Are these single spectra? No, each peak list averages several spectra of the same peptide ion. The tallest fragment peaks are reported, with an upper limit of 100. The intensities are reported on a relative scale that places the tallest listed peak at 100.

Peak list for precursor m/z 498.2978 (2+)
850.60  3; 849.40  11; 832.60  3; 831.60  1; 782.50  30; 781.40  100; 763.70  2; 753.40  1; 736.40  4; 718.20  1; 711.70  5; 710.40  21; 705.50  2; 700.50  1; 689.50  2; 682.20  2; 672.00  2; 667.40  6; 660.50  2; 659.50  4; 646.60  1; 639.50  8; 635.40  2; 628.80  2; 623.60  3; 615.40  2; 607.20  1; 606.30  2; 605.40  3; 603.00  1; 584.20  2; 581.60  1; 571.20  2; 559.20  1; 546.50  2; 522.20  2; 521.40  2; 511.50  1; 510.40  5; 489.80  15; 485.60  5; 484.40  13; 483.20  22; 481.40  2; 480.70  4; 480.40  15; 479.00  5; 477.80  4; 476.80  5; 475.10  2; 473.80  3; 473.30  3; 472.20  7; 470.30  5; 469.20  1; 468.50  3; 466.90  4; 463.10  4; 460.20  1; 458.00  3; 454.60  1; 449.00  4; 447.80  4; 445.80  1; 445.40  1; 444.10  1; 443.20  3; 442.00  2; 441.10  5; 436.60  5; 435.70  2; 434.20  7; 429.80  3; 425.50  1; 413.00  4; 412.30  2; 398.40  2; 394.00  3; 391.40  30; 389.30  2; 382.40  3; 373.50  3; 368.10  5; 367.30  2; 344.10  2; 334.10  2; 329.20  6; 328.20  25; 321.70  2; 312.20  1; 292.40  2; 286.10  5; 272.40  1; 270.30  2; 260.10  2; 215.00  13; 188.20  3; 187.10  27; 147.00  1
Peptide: TIAAEHIIK
Match confidence: 0.99
Modifications: none | Molecular formula: C45H78N12O13 | Theoretical neutral mass: 994.5811 Da | Backbone bonds with an ion: 4 of 8 | Protein: Negative cofactor 2 complex subunit beta (ncb2, O14348) | Position in protein: 65-73
Annotated peaks:
m/z 710.40: y6
m/z 781.40: y7
m/z 391.40: y7++
m/z 215.00: b2
m/z 286.10: b3
m/z 736.40: b7
m/z 849.40: b8
m/z 187.10: a2
m/z 782.50: y7 iso1
m/z 850.60: b8 iso1

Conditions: Species: Schizosaccharomyces pombe. Frag. method: CID. Expect fragment mass errors of up to 0.5 m/z.